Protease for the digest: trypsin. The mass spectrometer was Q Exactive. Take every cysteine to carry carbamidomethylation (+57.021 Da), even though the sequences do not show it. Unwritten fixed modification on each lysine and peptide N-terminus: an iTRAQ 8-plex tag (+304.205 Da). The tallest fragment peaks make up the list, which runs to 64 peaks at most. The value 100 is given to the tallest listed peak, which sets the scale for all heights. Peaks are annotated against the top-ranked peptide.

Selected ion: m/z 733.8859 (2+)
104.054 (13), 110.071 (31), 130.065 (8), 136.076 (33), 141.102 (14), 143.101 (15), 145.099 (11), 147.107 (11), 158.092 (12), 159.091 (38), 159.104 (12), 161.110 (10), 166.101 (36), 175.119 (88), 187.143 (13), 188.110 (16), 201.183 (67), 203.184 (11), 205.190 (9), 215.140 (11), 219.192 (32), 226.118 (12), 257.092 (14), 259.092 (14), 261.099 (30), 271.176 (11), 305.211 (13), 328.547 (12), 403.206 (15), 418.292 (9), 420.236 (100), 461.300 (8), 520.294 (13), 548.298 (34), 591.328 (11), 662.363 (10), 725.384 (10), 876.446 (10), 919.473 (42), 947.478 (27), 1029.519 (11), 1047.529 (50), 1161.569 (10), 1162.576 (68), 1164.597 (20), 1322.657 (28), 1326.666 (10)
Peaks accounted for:
ion	m/z
b(1)+	420.236
y(1)+	175.119
y(9)+	1047.529
y(8)+	919.473
imm W	159.091
b(2)+	548.298
b(6)+	947.478
y(4)+	520.294
cleaved tag	305.211
int TL-CO	187.143
imm M	104.054
y(1)-NH3+	158.092
int TL	215.140
y(5)+	591.328
y(9)-H2O+	1029.519
y(2)-NH3+	271.176
b(8)-H2O+	1161.569
y(6)+	662.363
b(5)+	876.446
p-NH3++	725.384
Suggested sequence: DQWAAAMTLR
Reliability: secure, 99%
Formula: C57[13C]7H103N18[15N]O18S | Precursor mass error: -5.6 ppm | Bond coverage: 6 of 9 | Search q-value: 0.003 | Precursor neutral mass: 1465.757 Da